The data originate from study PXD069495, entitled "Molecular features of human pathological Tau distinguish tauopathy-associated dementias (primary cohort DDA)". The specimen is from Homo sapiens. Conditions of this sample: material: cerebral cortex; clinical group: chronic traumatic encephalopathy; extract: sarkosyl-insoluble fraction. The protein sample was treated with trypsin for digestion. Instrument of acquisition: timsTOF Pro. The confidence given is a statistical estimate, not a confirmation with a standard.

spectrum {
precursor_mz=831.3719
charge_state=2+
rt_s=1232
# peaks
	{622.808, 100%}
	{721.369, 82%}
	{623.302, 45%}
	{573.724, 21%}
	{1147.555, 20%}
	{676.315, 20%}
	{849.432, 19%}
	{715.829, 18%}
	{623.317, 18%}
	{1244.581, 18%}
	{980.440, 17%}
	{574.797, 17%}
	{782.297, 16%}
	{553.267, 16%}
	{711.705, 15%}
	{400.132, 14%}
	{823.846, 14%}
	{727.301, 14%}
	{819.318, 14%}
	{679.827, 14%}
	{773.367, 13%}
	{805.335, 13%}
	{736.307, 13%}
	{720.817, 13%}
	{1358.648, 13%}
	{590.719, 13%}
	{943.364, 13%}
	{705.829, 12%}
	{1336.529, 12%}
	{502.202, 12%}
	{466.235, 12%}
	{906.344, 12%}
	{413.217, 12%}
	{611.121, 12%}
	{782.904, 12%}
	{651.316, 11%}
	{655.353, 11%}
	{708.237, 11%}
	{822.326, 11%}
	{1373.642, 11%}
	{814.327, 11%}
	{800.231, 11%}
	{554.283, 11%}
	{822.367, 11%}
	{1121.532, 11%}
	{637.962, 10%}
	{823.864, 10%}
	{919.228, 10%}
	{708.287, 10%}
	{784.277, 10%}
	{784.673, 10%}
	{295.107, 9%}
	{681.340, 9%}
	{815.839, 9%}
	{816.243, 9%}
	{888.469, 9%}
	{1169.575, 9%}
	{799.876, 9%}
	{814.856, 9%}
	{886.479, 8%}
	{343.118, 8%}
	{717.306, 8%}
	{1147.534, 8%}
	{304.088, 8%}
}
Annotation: y3 +YQR = 466.235, y4 +S = 553.267, y6 +PA = 721.369, y7 +Q = 849.432, y10 +PNS = 1147.555, y11 +P = 1244.581, y11²⁺ = 622.808, y12 +N = 1358.648, y12²⁺ = 679.827, b3-H2O = 400.132, b6-H2O = 708.287, p-H2O²⁺ = 822.367
Candidate: EC[Propionamide]NPPNSQPASYQR
Conf.: 99%
Monoisotopic mass: 1660.7264 Da | Mass error: +1.7 ppm | Backbone bonds with an ion: 7 of 13 | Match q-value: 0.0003 | From protein: Peptidyl-prolyl cis-trans isomerase G (PPIG, Q13427) | Location: 309-322 | Taxon: Homo sapiens | Neutral mass: 1660.729 Da | Residues the ladder does not order: E1-C2, P5-S7, P9-A10, Y12-R14